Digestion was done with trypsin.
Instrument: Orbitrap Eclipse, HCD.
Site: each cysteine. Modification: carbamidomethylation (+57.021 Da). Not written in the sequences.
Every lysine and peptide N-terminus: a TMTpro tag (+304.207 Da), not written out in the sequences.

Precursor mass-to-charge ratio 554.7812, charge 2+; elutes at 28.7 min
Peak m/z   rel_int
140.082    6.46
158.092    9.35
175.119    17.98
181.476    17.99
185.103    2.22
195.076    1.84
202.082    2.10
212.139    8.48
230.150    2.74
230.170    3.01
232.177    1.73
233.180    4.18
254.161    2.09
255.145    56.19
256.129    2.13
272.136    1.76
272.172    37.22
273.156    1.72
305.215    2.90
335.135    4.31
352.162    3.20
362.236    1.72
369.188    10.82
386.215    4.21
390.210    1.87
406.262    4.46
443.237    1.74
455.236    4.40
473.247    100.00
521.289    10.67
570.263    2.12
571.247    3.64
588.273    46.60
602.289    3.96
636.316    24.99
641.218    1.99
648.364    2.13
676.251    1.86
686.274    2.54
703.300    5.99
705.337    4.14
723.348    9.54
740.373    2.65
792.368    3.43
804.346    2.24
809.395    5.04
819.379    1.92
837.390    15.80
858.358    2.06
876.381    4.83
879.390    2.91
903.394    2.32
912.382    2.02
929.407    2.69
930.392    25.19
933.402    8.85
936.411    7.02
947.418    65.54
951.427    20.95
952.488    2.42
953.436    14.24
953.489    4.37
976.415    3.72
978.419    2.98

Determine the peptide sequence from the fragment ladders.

The precursor appears at m/z 554.7812 with charge 2+; its neutral mass is 1107.548 Da.

y ladder from the C-terminus, baseline water + proton = 19.018:
y1 175.119: +156.101 = R
y2 272.172: +97.053 = P
y3 386.215: +114.043 = N
y4 473.247: +87.032 = S
y5 588.273: +115.026 = D
y6 703.300: +115.027 = D
What is left from the last y ion to MH+: 405.26 = T with the terminal +304.21

b ions read from the N-terminal end; the starting point is a proton (1.007):
b1 406.262: +405.255 = T with the terminal +304.21
b2 521.289: +115.027 = D
b3 636.316: +115.027 = D
b4 723.348: +87.032 = S
b5 837.390: +114.042 = N
(MH+ - H2O) less the final b ion: 253.15 = perhaps P + R (order unknown)

TDDSNPR, calculated mass 1107.548 Da, is the peptide that was matched.

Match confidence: 99%
Peak assignments: 158.092: y1-NH3; 175.119: y1; 202.082: int SN; 254.161: y2-H2O; 255.145: y2-NH3; 272.172: y2; 305.215: whole tag; 369.188: y3-NH3; 386.215: y3; 406.262: b1; 455.236: y4-H2O; 473.247: y4; 521.289: b2; 570.263: y5-H2O; 571.247: y5-NH3; 588.273: y5; 636.316: b3; 686.274: y6-NH3; 703.300: y6; 705.337: b4-H2O; 723.348: b4; 809.395: a5; 819.379: b5-H2O; 837.390: b5